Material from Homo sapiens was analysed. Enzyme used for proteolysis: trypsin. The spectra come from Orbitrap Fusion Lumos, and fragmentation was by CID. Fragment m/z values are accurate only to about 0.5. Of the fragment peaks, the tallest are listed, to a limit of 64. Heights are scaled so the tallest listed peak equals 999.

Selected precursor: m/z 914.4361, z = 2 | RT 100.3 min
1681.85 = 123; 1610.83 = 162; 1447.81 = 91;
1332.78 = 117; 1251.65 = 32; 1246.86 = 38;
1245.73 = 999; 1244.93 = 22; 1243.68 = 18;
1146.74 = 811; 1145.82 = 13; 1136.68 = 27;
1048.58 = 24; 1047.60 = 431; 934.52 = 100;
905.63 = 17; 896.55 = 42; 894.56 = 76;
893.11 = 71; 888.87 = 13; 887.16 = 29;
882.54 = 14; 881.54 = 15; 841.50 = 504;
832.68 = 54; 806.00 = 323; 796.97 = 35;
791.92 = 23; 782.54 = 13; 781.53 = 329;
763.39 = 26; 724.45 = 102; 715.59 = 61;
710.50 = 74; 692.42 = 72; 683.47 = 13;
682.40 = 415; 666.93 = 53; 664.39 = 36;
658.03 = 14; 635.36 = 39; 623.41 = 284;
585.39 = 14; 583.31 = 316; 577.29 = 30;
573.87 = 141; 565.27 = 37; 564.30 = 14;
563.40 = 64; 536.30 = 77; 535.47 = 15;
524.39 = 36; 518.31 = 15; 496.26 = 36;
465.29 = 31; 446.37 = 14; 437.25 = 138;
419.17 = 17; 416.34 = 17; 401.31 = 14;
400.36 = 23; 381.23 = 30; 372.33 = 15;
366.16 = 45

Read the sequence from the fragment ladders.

From precursor m/z 914.4361 and charge 2+, the neutral mass comes to 1826.858 Da.

y ions in order from the C-terminus, measured from water plus a proton (19.018):
y ion 381.23: +362.21 = residues left unassigned
y ion 496.26: +115.03 = D
y ion 583.31: +87.05 = S
y ion 682.40: +99.09 = V
y ion 781.53: +99.13 = V
y ion 894.56: +113.03 = L/I
y ion 1136.68: +242.12 = maybe E + L/I, or N + Q; order not shown
y ion 1251.65: +114.97 = D
Delta mass, final y ion to intact peptide (MH+): 576.21 = residues left unassigned

b series, N-terminal residue first, counted from a proton (1.007):
b2 446.37: +445.36 = maybe D + T, or E + S, after taking off the terminal +229.16; order not shown
b3 577.29: +130.92 = M
b4 692.42: +115.13 = D
b6 934.52: +242.10 = maybe E + L/I, or N + Q; order not shown
b7 1047.60: +113.08 = L/I
b8 1146.74: +99.14 = V
b9 1245.73: +98.99 = V
b10 1332.78: +87.05 = S
b11 1447.81: +115.03 = D
b12 1610.83: +163.02 = Y
b13 1681.85: +71.02 = A
MH+ - H2O - last b ion: 128.00 = Q

Together the steps give [445.36 Da]MD[242.10 Da]LVVSDYAQ, with each open stretch written as its mass. Any L could be I.

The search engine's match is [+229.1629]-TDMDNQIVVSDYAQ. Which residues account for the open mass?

[+229.1629]-TD weighs 445.238, for the gap of 445.36.
NQ weighs 242.102, for the gap of 242.10.
Calculated mass 1826.856 Da; observed 1826.858 Da.

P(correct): 99%
Matched peaks:
b9	1245.73
b8	1146.74
b7	1047.60
y6	682.40
y7	781.53
y5	583.31
b12	1610.83
b13	1681.85
b10	1332.78
b6	934.52
b11	1447.81
y8	894.56
b4	692.42
b9 M+1	1246.86
y5-H2O	565.27
y4	496.26
y11	1251.65
b3	577.29
y3	381.23
y10	1136.68
y7-H2O	763.39
b7 M+1	1048.58
b2	446.37
y7 M+1	782.54
y6 M+1	683.47